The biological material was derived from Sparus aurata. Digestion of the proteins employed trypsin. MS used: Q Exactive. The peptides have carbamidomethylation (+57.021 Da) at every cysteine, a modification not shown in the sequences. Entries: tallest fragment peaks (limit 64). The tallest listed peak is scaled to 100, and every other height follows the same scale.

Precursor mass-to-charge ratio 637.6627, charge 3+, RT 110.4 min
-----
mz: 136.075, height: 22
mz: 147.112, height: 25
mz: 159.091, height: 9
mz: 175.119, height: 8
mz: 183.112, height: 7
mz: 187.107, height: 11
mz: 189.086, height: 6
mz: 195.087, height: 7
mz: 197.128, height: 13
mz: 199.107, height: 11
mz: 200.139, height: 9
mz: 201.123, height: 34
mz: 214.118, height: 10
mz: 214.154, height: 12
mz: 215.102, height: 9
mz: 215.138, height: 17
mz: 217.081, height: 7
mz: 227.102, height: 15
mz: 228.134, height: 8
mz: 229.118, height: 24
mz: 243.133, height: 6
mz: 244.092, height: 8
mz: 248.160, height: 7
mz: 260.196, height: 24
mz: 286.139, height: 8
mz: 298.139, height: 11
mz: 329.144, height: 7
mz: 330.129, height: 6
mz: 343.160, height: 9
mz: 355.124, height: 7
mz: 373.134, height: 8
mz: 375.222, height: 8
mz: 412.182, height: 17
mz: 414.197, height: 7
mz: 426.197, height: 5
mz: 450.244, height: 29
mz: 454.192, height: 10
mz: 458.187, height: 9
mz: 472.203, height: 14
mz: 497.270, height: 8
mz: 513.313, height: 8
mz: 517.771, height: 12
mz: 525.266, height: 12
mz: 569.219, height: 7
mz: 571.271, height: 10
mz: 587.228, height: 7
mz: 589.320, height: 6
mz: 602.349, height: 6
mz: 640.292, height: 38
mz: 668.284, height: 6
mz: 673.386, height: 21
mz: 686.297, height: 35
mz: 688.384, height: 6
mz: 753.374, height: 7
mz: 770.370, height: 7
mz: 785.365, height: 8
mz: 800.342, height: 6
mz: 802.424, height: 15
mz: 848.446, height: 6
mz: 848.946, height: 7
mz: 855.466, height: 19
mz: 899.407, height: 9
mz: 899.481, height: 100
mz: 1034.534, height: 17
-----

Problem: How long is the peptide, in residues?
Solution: 18 residues in total.

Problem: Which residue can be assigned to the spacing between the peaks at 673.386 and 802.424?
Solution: The spacing of 129.038 matches glutamate (E), whose residue mass is 129.043.

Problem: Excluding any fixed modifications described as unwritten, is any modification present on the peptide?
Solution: No.

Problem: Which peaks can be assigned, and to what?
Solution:
- y1, 147.112
- y2, 260.196
- y3, 375.222
- y5, 602.349
- y6, 673.386
- y7, 802.424
- y8, 899.481
- y8(2+), 450.244
- b2, 229.118
- b3, 286.139
- b5, 472.203
- b6, 571.271
- b7, 686.297
- b8, 785.365
- b9, 899.407
- b5-18, 454.192
- b7-18, 668.284
- a2, 201.123
- DV-28 internal, 187.107
- PE-28 internal, 199.107
- NL-28 internal, 200.139
- VN internal, 214.118
- DV internal, 215.102
- PE internal, 227.102
- NL internal, 228.134
- GAD internal, 244.092
- PEA internal, 298.139
- DVN internal, 329.144
- DVD internal, 330.129
- NID internal, 343.160
- EGAD internal, 373.134
- PEAN internal, 412.182
- ANID internal, 414.197
- PEANI internal, 525.266
- PEANID internal, 640.292

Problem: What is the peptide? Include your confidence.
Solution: VEGADVDVNLPEANIDIK
Posterior probability: 99%